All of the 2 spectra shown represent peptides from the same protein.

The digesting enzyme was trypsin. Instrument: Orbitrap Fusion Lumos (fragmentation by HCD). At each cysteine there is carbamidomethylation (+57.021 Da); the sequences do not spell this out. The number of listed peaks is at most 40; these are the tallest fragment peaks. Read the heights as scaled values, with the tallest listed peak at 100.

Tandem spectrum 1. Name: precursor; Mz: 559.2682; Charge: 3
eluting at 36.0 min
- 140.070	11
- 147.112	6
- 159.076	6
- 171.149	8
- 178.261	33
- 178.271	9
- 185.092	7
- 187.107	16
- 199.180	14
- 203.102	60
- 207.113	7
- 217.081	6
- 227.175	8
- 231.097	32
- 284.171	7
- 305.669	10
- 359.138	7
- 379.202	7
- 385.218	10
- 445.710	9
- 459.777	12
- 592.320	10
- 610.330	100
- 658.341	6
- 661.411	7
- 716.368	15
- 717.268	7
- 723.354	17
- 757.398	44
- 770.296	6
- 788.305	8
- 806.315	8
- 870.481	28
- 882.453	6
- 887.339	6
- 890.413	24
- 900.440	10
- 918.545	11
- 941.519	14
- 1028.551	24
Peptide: TEGDSSASALFPQTHK
Confidence: 0.99
Peak annotations:
147.112  y1
159.076  SA internal
203.102  a2
231.097  b2
284.171  y2
305.669  y5++
379.202  y6++
385.218  y3
592.320  y5-H2O
610.330  y5
717.268  b8-H2O
723.354  y14++
757.398  y6
788.305  b9-H2O
806.315  b9
870.481  y7
941.519  y8
1028.551  y9

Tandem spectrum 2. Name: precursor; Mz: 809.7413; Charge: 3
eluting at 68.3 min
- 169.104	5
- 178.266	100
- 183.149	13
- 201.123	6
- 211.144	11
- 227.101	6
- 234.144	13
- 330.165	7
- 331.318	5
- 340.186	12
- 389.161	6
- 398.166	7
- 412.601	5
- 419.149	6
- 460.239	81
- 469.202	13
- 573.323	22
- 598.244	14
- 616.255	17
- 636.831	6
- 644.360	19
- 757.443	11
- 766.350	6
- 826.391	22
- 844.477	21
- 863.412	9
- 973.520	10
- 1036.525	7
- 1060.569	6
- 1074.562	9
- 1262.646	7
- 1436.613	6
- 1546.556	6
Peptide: EGATGAEPLPLETSTESLALPESK
Confidence: 0.99
Peak annotations:
183.149  PL-CO internal
201.123  SL internal
211.144  PL internal
227.101  EP internal
234.144  y2
330.165  ESL internal
340.186  EPL internal
398.166  b5-H2O
460.239  y4
469.202  b6-H2O
573.323  y5
598.244  b7-H2O
616.255  b7
644.360  y6
757.443  y7
826.391  b9
844.477  y8
973.520  y9
1036.525  b11
1074.562  y10
1262.646  y12

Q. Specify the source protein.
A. Ankyrin 2 (ANK2, A0A2I3MZ30, Papio anubis).